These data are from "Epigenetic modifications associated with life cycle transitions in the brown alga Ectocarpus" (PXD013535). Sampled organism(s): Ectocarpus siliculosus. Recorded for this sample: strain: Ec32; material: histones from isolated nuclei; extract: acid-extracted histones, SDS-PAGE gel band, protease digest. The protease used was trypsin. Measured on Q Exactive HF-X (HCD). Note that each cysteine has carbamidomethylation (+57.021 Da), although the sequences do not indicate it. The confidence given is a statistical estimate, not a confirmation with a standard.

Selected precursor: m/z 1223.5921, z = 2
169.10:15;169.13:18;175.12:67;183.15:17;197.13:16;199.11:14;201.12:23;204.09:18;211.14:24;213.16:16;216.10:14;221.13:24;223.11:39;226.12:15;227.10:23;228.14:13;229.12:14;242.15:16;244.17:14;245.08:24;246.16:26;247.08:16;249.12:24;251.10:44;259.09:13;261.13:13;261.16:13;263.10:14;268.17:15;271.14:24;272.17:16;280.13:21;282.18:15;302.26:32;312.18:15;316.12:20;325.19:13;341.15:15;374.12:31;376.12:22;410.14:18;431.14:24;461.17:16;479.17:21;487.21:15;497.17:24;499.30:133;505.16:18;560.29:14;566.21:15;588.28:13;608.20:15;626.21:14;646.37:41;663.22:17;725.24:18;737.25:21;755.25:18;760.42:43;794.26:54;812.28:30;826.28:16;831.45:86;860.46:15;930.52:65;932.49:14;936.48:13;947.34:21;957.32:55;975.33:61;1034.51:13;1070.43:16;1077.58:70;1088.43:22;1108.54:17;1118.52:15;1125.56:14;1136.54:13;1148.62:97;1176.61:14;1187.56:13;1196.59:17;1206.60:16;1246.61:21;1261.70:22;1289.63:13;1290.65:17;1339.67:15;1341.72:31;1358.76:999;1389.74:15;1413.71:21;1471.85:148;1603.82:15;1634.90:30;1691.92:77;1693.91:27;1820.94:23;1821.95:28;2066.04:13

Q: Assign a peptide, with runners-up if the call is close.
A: SYMDEEGYIPIAFVANFPGVAR (confidence 99%)

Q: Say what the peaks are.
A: y1 = 175.12, internal IP-CO = 183.15, internal IP = 211.14, a2 = 223.11, internal GVA = 228.14, internal DE = 245.08, y2 = 246.16, internal MD = 247.08, b2 = 251.10, internal EE = 259.09, internal PIA = 282.18, internal EEG = 316.12, internal PGVA = 325.19, internal DEE = 374.12, internal MDE = 376.12, internal YMD = 410.14, internal EEGY = 479.17, b4 = 497.17, y5 = 499.30, internal MDEE = 505.16, b5-H2O = 608.20, b5 = 626.21, y6 = 646.37, b6-H2O = 737.25, b6 = 755.25, y7 = 760.42, b7-H2O = 794.26, b7 = 812.28, y8 = 831.45, y9 = 930.52, b8-H2O = 957.32, b8 = 975.33, b9-H2O = 1070.43, y10 = 1077.58, b9 = 1088.43, y11 = 1148.62, y12 = 1261.70, y13-NH3 = 1341.72, y13 = 1358.76, y14 = 1471.85, y15 = 1634.90, y16 = 1691.92, y17 = 1820.94, y17 isotope = 1821.95

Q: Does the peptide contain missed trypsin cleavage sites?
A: Zero.